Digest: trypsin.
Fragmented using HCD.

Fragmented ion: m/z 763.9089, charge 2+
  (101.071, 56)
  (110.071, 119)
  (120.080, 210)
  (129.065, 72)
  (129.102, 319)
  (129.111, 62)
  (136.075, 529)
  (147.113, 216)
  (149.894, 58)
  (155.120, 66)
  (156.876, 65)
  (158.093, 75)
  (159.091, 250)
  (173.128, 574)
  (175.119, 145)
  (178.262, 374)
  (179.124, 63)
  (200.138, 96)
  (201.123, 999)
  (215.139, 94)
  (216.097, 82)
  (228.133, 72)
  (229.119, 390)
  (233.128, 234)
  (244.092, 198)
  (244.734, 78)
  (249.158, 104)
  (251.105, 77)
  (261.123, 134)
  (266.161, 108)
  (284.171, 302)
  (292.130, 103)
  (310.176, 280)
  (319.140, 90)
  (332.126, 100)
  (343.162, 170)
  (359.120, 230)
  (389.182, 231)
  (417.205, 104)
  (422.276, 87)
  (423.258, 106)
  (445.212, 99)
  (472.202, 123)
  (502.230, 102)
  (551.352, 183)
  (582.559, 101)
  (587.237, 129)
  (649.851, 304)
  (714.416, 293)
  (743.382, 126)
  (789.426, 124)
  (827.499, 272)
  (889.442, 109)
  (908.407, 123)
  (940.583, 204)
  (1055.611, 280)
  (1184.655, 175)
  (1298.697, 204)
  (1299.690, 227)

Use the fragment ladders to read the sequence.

For the precursor at m/z 763.9089 in charge state 2+, the neutral mass is 1525.803 Da.

y series from the C-terminal end, starting value H2O + H+ (19.018):
y1 147.113: +128.095 = K
y2 310.176: +163.063 = Y
y3 423.258: +113.082 = L/I
y4 551.352: +128.094 = K
y5 714.416: +163.064 = Y
y6 827.499: +113.083 = L/I
y7 940.583: +113.084 = L/I
y8 1055.611: +115.028 = D
y9 1184.655: +129.044 = E
y10 1298.697: +114.042 = N
Remaining mass between the last y ion and MH+: 228.11 = a gap consistent with D + L/I, or E + V

b series, read from the N-terminus, starting from a proton (1.007):
b2 229.119: +228.112 = a gap consistent with D + L/I, or E + V, or M + P
b3 343.162: +114.043 = N
b4 472.202: +129.040 = E
b5 587.237: +115.035 = D

Together the steps give (228.112 Da)NEDLLYKLYK, with each open stretch written as its mass. I and L are not distinguished.

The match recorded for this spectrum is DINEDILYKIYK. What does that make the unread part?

The gap of 228.112 is DI, calculated 228.111.
Calculated mass 1525.803 Da; observed 1525.803 Da.

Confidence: secure
Fragment matches: 129.102 is y1-18; 136.075 is imm Y; 147.113 is y1; 200.138 is internal-IN-28; 201.123 is a2; 216.097 is internal-NE-28; 228.133 is internal-IN; 229.119 is b2; 244.092 is internal-NE; 310.176 is y2; 343.162 is b3; 359.120 is internal-NED; 423.258 is y3; 472.202 is b4; 551.352 is y4; 587.237 is b5; 649.851 is y10^2+; 714.416 is y5; 827.499 is y6; 940.583 is y7; 1055.611 is y8; 1184.655 is y9; 1298.697 is y10; 1299.690 is y10 M+1